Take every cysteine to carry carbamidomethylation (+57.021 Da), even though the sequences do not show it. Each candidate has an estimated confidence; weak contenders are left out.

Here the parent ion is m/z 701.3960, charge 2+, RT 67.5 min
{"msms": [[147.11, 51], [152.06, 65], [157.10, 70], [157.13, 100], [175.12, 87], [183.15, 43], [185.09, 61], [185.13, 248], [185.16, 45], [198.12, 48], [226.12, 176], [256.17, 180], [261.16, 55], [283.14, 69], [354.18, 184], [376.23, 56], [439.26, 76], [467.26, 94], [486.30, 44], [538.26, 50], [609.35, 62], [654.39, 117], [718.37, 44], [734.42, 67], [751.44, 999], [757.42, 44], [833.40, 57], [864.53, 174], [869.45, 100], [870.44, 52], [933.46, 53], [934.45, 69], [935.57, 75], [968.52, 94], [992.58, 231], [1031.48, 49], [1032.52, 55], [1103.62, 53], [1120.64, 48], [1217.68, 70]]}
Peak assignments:
157.10 → a2
157.13 → internal-AL-CO
175.12 → y1
185.09 → b2
185.13 → internal-AL
198.12 → internal-PQ-CO
226.12 → internal-PQ
283.14 → internal-PQG
354.18 → internal-PQGA
376.23 → y7++
467.26 → internal-PQGAL
486.30 → y4
538.26 → b6
609.35 → y12++
654.39 → y6
734.42 → y7-NH3
751.44 → y7
864.53 → y8
935.57 → y9
992.58 → y10
1103.62 → y11-NH3
1120.64 → y11
1217.68 → y12
Peptide call: PSPQGALPPAPTLR
Estimated confidence: confident, 99%
Mods: none; Calculated mass: 1400.7776 Da; Share of listed intensity explained: 74%; Bonds covered: 9 of 13; Protein: Release factor glutamine methyltransferase (prmC, Q1LIF1); Protein positions: 26-39; Organism: Cupriavidus metallidurans; Measured neutral mass: 1400.777 Da; Peptide ends: one end was not made by the enzyme; Residues the ladder does not order: P1-S2, P9-A10, P11-L13

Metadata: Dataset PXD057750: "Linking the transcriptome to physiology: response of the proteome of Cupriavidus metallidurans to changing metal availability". The sample originates from Cupriavidus metallidurans CH34. Proteolysis: trypsin. Run on Orbitrap Exploris 480, fragmented with HCD.